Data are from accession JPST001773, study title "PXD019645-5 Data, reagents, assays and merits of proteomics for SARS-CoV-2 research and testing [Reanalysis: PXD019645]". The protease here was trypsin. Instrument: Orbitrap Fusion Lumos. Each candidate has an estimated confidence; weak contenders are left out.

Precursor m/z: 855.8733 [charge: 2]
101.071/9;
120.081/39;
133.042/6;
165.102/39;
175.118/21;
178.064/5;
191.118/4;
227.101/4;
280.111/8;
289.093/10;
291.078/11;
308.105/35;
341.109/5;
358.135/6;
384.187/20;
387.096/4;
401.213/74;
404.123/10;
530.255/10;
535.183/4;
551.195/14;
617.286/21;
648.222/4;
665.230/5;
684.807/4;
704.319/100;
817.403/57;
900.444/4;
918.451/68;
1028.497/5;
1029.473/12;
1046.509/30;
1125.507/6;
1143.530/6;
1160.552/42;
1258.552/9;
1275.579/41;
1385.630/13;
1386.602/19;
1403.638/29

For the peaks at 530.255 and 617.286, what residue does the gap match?
Gap 87.031: serine (S), residue mass 87.032.

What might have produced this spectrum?
FC[+57.0215]QDNQTISSEPER [firm]

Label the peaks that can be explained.
y6	704.32
y3	401.21
y8	918.45
y7	817.40
y10	1160.55
y11	1275.58
Imm-F	120.08
b2	308.11
y9	1046.51
y12	1403.64
y1	175.12
y5	617.29
y3-17	384.19
y12-17	1386.60
b4	551.20
y12-18	1385.63
y9-17	1029.47
y4	530.26
C[+57.0215]Q internal	289.09
C[+57.0215]QD internal	404.12
y11-17	1258.55
Imm-Q	101.07
a2	280.11
Imm-C(cam)	133.04
y10-17	1143.53
QDN internal	358.14
b5	665.23
y9-18	1028.50
y8-18	900.44
EP internal	227.10

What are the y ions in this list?
y1, y3, y4, y5, y6, y7, y8, y9, y10, y11 and y12.

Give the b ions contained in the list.
b2, b4 and b5.